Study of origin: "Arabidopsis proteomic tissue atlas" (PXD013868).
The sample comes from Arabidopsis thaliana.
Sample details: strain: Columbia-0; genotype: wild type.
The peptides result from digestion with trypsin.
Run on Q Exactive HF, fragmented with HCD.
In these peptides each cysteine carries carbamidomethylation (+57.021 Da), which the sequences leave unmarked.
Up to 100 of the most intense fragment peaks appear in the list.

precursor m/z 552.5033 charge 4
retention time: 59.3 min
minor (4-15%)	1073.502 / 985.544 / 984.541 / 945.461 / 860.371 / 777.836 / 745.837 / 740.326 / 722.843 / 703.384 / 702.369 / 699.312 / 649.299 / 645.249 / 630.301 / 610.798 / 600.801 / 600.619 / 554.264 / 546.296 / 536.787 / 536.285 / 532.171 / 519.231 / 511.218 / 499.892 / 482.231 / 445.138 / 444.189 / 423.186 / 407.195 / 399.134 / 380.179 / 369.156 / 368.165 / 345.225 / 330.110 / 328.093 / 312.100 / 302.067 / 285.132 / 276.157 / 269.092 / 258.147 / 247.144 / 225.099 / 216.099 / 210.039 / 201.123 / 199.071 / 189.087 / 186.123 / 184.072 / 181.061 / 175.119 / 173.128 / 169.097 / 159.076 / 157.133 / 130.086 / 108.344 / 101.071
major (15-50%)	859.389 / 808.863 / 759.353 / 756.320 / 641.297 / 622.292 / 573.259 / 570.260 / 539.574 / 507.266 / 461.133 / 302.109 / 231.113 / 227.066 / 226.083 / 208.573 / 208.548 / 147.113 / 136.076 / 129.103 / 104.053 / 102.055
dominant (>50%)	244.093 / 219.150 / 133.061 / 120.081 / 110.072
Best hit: DQFVTGDSHFQSVHDANFR
ID confidence: confident, 99%
Other possibilities: none close
Mods: none | Error: +0.6 ppm | Intensity explained: 40% | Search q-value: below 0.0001
Peak assignments:
101.07,Q immonium
110.07,H immonium
120.08,F immonium
175.12,y1
216.10,a2
226.08,b2-H2O
227.07,b2-NH3
244.09,b2
258.15,internal VTG
380.18,y6++
482.23,y12+++
507.27,y4
539.57,y14+++
573.26,y15+++
610.80,y10++
622.29,y5
630.30,b6-H2O
722.84,y12++
759.35,y6
808.86,y14++
859.39,y15++
945.46,y8
1073.50,y9